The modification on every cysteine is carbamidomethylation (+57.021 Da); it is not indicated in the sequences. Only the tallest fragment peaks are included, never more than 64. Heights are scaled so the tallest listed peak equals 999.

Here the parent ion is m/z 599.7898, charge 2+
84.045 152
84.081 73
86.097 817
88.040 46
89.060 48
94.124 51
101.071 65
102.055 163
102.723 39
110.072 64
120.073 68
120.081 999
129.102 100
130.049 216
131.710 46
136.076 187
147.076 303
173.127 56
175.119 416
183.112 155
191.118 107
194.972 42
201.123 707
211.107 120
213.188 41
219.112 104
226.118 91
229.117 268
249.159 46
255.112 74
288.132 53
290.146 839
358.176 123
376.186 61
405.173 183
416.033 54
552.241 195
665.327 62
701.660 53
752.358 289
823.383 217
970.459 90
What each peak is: 120.08 -> imm F, 290.15 -> y2, 86.10 -> imm L/I, 201.12 -> a2, 175.12 -> y1, 752.36 -> y6, 229.12 -> b2, 552.24 -> y4, 405.17 -> y3, 102.06 -> a1, 84.05 -> imm E-H2O, 358.18 -> b3-H2O, 211.11 -> b2-H2O, 191.12 -> int(FA-CO), 219.11 -> int(FA), 970.46 -> y8, 665.33 -> y5, 376.19 -> b3, 88.04 -> imm D
Likeliest peptide: EVFASLFN[Deamidated]DR - 99%
Modifications: deamidation on N8 | Molecular formula: C54H79N13O18 | Bonds covered: 8 of 9 | Residues whose order the peaks leave open: E1-V2

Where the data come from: Proteolysis was carried out with trypsin. Instrument used: Q Exactive. Fragmentation used: HCD.